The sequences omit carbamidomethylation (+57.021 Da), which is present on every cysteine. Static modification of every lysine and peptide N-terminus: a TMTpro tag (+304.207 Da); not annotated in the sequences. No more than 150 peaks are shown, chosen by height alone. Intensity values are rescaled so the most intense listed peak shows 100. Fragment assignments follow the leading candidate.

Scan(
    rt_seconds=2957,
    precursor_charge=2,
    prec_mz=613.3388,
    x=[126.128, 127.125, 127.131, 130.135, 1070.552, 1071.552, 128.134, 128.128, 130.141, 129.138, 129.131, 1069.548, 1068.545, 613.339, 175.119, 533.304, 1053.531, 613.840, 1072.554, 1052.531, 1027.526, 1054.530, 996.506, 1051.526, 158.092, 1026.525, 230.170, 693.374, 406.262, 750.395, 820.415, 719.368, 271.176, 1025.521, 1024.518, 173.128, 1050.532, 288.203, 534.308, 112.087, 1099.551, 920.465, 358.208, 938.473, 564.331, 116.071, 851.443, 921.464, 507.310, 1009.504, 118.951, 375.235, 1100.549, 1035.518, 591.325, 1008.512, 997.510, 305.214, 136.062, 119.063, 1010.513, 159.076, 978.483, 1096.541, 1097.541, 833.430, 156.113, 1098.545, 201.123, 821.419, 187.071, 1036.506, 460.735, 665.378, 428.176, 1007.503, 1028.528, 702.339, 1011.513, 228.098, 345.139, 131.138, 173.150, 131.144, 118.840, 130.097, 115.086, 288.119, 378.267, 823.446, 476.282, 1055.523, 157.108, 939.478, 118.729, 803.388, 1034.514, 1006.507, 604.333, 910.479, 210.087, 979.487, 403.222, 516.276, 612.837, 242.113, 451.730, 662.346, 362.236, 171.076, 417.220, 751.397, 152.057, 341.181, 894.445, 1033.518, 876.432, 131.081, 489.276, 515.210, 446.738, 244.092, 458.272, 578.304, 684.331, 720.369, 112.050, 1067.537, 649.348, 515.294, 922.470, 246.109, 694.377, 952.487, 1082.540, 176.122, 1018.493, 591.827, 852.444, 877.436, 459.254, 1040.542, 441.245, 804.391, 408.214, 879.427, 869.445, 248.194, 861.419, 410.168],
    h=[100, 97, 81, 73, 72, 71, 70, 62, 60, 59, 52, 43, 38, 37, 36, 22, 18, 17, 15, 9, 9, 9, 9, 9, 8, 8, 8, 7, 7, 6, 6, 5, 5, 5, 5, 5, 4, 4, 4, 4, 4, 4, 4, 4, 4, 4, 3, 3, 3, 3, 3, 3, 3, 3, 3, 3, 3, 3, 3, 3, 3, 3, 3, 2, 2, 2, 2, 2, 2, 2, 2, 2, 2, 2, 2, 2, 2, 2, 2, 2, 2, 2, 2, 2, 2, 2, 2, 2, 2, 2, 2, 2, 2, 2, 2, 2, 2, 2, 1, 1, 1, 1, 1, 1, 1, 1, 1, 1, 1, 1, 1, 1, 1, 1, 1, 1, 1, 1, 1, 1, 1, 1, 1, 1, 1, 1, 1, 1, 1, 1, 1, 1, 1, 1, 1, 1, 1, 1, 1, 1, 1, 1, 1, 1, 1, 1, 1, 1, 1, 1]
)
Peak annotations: Imm-R-NH3 (112.09); reporter ion (126.13); reporter ion (127.13); reporter ion (127.13); reporter ion (128.13); reporter ion (128.13); reporter ion (129.13); reporter ion (129.14); reporter ion (130.14); reporter ion (130.14); reporter ion (131.14); reporter ion (131.14); y1-H2O (157.11); y1-NH3 (158.09); y1 (175.12); y1 iso1 (176.12); internal GTS-H2O (228.10); internal GEG (244.09); internal GTS (246.11); y2-NH3 (271.18); internal TGE (288.12); y2 (288.20); cleaved tag (305.21); internal TGEG (345.14); y3-NH3 (358.21); y3 (375.24); a1 (378.27); b1 (406.26); y4-H2O (458.27); y4-NH3 (459.25); y4 (476.28); b2 (507.31); y5-H2O (515.29); y5-NH3 (516.28); y5 (533.30); y5 iso1 (534.31); b3 (564.33); precursor-H2O 2+ (604.33); precursor 2+ (613.34); precursor 2+ iso1 (613.84); y6 (662.35); a4 (665.38); b4 (693.37); b4 iso1 (694.38); y7-NH3 (702.34); y7 (719.37); y7 iso1 (720.37); b5 (750.40); b5 iso1 (751.40); y8-NH3 (803.39); y8-NH3 iso1 (804.39); y8 (820.42); y8 iso1 (821.42); a6 (823.45); b6-H2O (833.43); b6 (851.44); b6 iso1 (852.44); a7 (910.48); b7-H2O (920.47); b7-H2O iso1 (921.46); b7-H2O iso2 (922.47); b7 (938.47); b7 iso1 (939.48)
Hits:
  TTGEGTSLR (99%)
PTMs: only the fixed ones; Chemical formula: C44[13C]7H89N13[15N]2O19; Calculated mass: 1224.6635 Da; Error: -0.3 ppm; Matched intensity: 66%; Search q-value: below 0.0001; Source protein: DNA replication licensing factor MCM6 (MCM6, Q14566); Location: 379-387; Taxon: Homo sapiens; Observed mass: 1224.663 Da; Residues whose order the peaks leave open: none

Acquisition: In terms of species, the sample is from Homo sapiens. Proteins were digested with trypsin. Spectra were recorded on Orbitrap Exploris 480 using HCD fragmentation.